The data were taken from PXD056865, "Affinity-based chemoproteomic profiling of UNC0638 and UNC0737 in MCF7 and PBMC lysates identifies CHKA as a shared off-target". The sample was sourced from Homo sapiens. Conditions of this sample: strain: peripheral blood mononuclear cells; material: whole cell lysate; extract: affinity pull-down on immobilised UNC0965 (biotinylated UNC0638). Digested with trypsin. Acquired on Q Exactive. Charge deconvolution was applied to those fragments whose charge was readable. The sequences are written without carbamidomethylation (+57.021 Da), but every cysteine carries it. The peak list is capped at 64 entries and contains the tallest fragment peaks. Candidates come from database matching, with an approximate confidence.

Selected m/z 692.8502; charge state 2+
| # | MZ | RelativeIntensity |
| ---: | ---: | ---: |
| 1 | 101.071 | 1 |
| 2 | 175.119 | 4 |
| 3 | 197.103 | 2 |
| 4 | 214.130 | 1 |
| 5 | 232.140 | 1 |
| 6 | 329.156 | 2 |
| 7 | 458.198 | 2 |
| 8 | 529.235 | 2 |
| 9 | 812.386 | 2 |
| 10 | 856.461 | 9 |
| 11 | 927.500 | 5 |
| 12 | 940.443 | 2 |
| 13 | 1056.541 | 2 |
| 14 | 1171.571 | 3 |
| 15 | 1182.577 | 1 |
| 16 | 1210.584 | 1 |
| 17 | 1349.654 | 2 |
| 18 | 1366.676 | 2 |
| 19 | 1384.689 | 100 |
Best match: GRDEAPSVQQAAR
Conf.: almost certain, 99%
PTMs: none
Calculated monoisotopic mass: 1383.6855 Da
Precursor error: +0.3 ppm
Intensity explained: 96%
Bond coverage: 7 of 12
Taxon: Homo sapiens
Measured neutral mass: 1383.686 Da
Fragment annotation:
- 1384.689: prec
- 856.461: y8
- 927.500: y9
- 175.119: y1
- 1171.571: y11
- 1056.541: y10
- 458.198: b4
- 197.103: b2-NH3
- 940.443: b9
- 812.386: b8
- 329.156: b3
- 529.235: b5
- 1182.577: a12
- 1210.584: b12
- 214.130: b2
- 101.071: imm Q